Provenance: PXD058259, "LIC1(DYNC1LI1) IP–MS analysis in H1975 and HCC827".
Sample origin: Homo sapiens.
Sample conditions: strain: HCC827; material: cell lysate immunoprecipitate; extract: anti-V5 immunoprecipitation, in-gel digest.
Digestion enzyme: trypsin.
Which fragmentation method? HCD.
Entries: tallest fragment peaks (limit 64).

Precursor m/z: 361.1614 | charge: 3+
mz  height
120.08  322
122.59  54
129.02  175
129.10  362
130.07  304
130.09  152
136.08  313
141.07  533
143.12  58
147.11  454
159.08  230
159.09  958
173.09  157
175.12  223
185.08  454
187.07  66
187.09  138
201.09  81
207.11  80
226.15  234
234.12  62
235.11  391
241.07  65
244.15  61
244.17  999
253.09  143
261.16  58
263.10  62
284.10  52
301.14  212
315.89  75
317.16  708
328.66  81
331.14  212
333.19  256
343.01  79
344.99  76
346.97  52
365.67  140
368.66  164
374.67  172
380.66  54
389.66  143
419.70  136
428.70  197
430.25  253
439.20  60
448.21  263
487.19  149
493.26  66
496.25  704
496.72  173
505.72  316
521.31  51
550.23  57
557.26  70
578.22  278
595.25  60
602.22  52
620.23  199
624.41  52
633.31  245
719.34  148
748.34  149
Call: ADFDHYTGR [almost certain, 99%]
Modifications: none
Precursor mass error: -0.1 ppm
Explained intensity: 33%
Protein: Pleckstrin homology-like domain family B member 2 (PHLDB2, Q86SQ0)
Position in protein: 126-134
Residues whose order the peaks leave open: T7-G8
Annotated peaks: 120.08 is immonium F; 136.08 is immonium Y; 159.08 is a2; 175.12 is y1; 187.07 is b2; 317.16 is y5 2+; 333.19 is y3; 365.67 is y6-H2O 2+; 374.67 is y6 2+; 439.20 is y7-H2O 2+; 448.21 is y7 2+; 496.25 is y4; 496.72 is y8-H2O 2+; 505.72 is y8 2+; 633.31 is y5; 748.34 is y6